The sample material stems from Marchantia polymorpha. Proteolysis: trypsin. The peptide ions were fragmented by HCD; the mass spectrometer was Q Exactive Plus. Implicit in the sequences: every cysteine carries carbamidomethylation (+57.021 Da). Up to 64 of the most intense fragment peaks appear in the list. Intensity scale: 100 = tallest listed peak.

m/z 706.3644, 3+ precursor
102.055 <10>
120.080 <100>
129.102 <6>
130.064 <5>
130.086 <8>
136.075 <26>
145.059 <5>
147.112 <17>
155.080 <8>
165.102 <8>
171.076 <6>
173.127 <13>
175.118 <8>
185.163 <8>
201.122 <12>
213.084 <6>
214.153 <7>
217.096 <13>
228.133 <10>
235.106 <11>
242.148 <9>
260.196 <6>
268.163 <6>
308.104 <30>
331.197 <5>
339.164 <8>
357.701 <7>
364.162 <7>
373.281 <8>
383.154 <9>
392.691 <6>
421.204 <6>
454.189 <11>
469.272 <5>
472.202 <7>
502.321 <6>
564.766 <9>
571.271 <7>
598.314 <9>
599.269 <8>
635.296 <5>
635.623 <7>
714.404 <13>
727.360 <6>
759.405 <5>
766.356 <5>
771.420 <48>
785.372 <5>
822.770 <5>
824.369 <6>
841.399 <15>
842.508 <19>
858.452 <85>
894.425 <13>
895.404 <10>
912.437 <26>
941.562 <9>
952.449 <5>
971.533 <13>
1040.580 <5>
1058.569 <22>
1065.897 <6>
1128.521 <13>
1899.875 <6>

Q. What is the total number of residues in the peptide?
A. Residues: 20.

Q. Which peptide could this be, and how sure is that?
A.
#1 QLNLEEGGAFSISGPDEILK	very strong, 99%

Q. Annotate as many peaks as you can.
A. 147.112 = y1+ | 260.196 = y2+ | 373.281 = y3+ | 502.321 = y4+ | 714.404 = y6+ | 357.701 = y6++ | 771.420 = y7+ | 858.452 = y8+ | 971.533 = y9+ | 1058.569 = y10+ | 242.148 = b2+ | 469.272 = b4+ | 598.314 = b5+ | 727.360 = b6+ | 841.399 = b8+ | 912.437 = b9+ | 129.102 = y1-H2O+ | 130.086 = y1-NH3+ | 339.164 = b3-NH3+ | 824.369 = b8-NH3+ | 894.425 = b9-H2O+ | 895.404 = b9-NH3+ | 1128.521 = b11-H2O+ | 214.153 = a2+ | 145.059 = int SG | 155.080 = int GP | 173.127 = int SI-CO | 201.122 = int SI | 213.084 = int PD | 217.096 = int FS-H2O | 228.133 = int LN | 235.106 = int FS | 102.055 = imm(E) | 120.080 = imm(F)